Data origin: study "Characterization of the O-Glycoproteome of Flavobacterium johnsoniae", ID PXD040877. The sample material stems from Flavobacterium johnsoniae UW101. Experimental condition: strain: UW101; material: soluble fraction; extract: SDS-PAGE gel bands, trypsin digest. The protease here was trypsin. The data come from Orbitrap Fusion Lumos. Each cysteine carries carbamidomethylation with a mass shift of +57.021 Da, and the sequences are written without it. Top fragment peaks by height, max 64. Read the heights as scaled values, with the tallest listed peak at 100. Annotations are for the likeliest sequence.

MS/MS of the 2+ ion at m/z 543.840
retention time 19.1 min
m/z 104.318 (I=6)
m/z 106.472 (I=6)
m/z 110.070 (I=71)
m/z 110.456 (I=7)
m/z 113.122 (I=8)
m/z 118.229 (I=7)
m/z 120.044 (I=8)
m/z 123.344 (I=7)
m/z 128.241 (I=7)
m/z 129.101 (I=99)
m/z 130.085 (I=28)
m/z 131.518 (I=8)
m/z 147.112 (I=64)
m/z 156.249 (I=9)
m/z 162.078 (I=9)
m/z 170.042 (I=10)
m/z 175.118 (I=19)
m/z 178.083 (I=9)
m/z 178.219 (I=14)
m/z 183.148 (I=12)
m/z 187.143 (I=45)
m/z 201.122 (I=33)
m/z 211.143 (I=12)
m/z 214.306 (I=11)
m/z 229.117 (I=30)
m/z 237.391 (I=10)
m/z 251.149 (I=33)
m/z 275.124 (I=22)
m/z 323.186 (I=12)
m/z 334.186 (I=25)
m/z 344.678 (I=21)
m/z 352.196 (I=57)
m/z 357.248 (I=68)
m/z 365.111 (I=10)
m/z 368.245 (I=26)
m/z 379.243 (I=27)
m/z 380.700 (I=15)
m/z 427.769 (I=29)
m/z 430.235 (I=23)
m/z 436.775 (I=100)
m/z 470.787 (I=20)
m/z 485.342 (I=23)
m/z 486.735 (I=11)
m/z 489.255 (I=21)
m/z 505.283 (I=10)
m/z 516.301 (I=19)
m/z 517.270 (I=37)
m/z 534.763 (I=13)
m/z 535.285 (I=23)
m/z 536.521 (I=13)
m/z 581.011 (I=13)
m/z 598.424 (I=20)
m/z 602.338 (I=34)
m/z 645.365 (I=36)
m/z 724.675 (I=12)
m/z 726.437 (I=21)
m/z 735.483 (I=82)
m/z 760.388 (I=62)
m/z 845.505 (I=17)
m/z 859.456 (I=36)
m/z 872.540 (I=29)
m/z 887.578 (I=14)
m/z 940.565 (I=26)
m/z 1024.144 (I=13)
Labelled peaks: [(110.070, "immonium H"), (129.101, "y1-H2O"), (130.085, "y1-NH3"), (147.112, "y1"), (183.148, "internal PL-CO"), (187.143, "a2"), (211.143, "internal PL"), (251.149, "internal LH"), (275.124, "internal HH"), (334.186, "b3-H2O"), (352.196, "b3"), (357.248, "y3"), (368.245, "y6(2+)"), (379.243, "internal HLK"), (436.775, "y7(2+)"), (470.787, "b8(2+)"), (485.342, "y4"), (489.255, "b4"), (516.301, "internal HHLK"), (598.424, "y5"), (602.338, "b5"), (735.483, "y6"), (872.540, "y7"), (940.565, "b8")]
Rank 1: TLHHLKPLK
Match probability: 0.99
Elemental formula: C51H87N15O11; Monoisotopic mass: 1085.6709 Da; Backbone bonds with an ion: 6 of 8; Protein match: AAA ATPase (Fjoh_3041, A5FFF1); Protein's organism: Flavobacterium johnsoniae; Order not fixed by the main ion series: T1-L2, P7-L8
Another precursor seems to contribute: EVVDKNVER [z=2] - y1 175.118, b2 229.117, y4 517.270, y5 645.365, y6 760.388, y7 859.456